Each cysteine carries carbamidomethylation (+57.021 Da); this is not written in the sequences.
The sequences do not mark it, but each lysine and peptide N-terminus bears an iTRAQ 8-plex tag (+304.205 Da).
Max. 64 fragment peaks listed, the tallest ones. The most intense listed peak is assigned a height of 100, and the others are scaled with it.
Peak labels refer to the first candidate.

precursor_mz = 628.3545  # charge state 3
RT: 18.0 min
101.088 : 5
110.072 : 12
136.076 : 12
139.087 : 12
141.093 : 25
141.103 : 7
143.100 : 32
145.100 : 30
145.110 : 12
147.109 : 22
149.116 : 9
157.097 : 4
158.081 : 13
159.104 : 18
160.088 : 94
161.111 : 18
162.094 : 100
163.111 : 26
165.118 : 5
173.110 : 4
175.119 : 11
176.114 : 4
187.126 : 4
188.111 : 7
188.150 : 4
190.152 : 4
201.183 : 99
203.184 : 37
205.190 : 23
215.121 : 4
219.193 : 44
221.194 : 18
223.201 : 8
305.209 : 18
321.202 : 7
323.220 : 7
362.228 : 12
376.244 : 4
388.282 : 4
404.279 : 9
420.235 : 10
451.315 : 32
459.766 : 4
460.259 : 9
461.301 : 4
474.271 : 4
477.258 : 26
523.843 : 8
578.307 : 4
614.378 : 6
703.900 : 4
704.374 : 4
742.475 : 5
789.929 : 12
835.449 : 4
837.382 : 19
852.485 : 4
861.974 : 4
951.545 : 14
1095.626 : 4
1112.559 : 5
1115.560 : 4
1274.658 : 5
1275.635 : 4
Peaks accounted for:
- y1+, 451.32
- y3++, 523.84
- y7++, 703.90
- b1+, 362.23
- b2+, 477.26
- b3+, 578.31
- b6+, 837.38
- Imm-Y, 136.08
- tag ion, 305.21
Best candidate: GDTSGDYKK
ID confidence: 90%
Theoretical neutral mass: 1882.0564 Da | Intensity explained: 14% | Bond coverage: 5 of 8 | Measured neutral mass: 1882.042 Da

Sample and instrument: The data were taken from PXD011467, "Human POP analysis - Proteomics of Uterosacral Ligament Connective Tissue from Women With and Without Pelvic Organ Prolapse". Sample source (organism): Homo sapiens. The study looks for proteins that differ in uterosacral ligament connective tissue between women with pelvic organ prolapse and control women. Tissue from four prolapse patients and four controls was labelled with iTRAQ, and the labelled samples were pooled and analysed together; candidates were checked by western blot. Recorded for this sample: material: uterosacral ligament connective tissue. Digested with trypsin. Spectra were acquired on Q Exactive.